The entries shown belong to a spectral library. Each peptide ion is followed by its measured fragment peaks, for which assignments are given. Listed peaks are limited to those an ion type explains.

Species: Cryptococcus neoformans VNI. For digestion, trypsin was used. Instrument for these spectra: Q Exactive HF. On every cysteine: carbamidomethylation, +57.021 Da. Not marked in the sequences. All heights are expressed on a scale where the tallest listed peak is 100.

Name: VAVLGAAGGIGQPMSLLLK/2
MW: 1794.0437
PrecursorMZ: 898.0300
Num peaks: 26
72.081 23 immonium V
86.097 51 immonium L/I
129.102 13 y1-H2O
147.113 29 y1
171.112 29 b2
260.197 25 y2
270.181 100 b3
299.171 13 int IGQ
313.187 17 int LGAA
341.218 27 int AVLG
355.269 15 y3-H2O
373.280 32 y3
383.265 22 b4
412.288 15 a5
440.287 19 b5
483.328 14 a6
486.363 10 y4
511.324 49 b6
554.366 17 a7
573.395 10 y5
582.359 44 b7
639.382 17 b8
696.401 24 b9
801.488 27 y7
809.484 14 b10
986.566 12 y9
Match confidence: 0.99

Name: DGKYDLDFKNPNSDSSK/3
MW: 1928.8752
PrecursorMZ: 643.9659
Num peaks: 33
84.081 13 immonium K-NH3
86.097 3 immonium L/I
87.056 10 immonium N
120.081 10 immonium F
129.102 100 y1-H2O
130.086 3 y1-NH3
147.113 8 y1
186.124 8 int GK
234.145 3 y2
276.170 13 int FK
279.097 2 int YD
283.139 12 b3-H2O
301.150 9 b3
321.176 13 y3
367.669 8 y7++
390.215 5 int FKN
446.205 3 b4-H2O
464.214 7 b4
488.739 3 y9++
523.236 3 y5
562.273 23 y10++
579.241 7 b5
598.782 6 b10++
605.622 3 y16+++
605.958 5 y16+++ M+1
638.291 5 p-NH3+++
676.329 5 y12++
692.322 4 b6
733.840 4 y13++
734.332 25 y7
807.350 9 b7
815.373 3 y14++
848.375 5 y8
Match confidence: 0.99

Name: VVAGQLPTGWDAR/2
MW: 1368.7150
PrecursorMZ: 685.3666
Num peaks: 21
70.066 11 immonium P
72.081 43 immonium V
86.097 100 immonium L/I
101.071 13 immonium Q
171.149 55 a2
175.119 9 y1
186.087 8 int GQ
199.144 54 b2
228.134 8 int VAG
242.149 6 int QL
246.156 18 y2
257.124 32 int AGQ
270.181 14 b3
356.192 12 int VAGQ
361.182 6 y3
370.207 18 int AGQL
455.260 14 b5
540.349 6 a6
551.318 5 b6-NH3
568.343 16 b6
802.383 42 y7
Match confidence: 0.99